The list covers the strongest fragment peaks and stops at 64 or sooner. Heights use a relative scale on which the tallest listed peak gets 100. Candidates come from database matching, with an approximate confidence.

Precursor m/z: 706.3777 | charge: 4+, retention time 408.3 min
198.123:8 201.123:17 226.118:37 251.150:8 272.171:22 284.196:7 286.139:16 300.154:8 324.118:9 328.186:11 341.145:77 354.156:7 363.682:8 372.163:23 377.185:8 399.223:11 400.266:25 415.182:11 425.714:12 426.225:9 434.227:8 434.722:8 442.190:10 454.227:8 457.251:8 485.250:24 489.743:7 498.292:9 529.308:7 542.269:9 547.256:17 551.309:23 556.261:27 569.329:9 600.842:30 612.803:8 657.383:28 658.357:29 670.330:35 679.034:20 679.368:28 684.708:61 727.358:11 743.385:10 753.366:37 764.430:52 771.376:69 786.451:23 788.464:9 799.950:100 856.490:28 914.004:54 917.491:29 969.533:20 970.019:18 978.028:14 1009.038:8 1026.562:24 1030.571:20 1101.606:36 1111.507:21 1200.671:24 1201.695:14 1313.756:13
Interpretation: FSHLGQTPQDIADVIVALMKEEKPR
Confidence: 0.99
Mods: none | Molecular formula: C125H204N34O38S | Intensity explained: 86% | Backbone bonds with an ion: 20 of 24 | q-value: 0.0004 | From protein: Retinol dehydrogenase 8 (TRIADDRAFT_63470, B3RJC7) | Location: 227-251 | Precursor neutral mass: 2821.482 Da | Order taken from the database: F1-H3, D13-V14, P24-R25
Peak labels:
internal PQ-28: 198.123
internal PQ: 226.118
internal HL: 251.150
y2: 272.171
internal IVA: 284.196
internal ADV: 286.139
internal DIA: 300.154
internal DVI: 328.186
internal PQD: 341.145
b3-18: 354.156
b3: 372.163
b7-18^2+: 377.185
internal IADV: 399.223
y3: 400.266
internal DIAD: 415.182
b8-18^2+: 425.714
b8^2+: 434.722
internal TPQD: 442.190
internal PQDI: 454.227
a4: 457.251
b4: 485.250
b9-18^2+: 489.743
y4: 529.308
b5: 542.269
b10-18^2+: 547.256
y9^2+: 551.309
b10^2+: 556.261
y10^2+: 600.842
b11^2+: 612.803
y11^2+: 657.383
y5: 658.357
b6: 670.330
y18^3+: 684.708
a7: 743.385
b7-18: 753.366
y13^2+: 764.430
b7: 771.376
y6: 786.451
y14^2+: 799.950
y15^2+: 856.490
y16^2+: 914.004
y7: 917.491
y17^2+: 978.028
y18^2+: 1026.562
y8: 1030.571
y9: 1101.606
b10: 1111.507
y10: 1200.671
y11: 1313.756

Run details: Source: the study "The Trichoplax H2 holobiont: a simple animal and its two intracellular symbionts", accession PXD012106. Sample organism: Trichoplax sp. H2. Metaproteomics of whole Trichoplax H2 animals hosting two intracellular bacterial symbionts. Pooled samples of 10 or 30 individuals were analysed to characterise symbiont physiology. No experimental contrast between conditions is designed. Sample conditions: material: whole animals. The enzyme used for digestion was trypsin. Fragmentation by HCD; spectra measured on Q Exactive.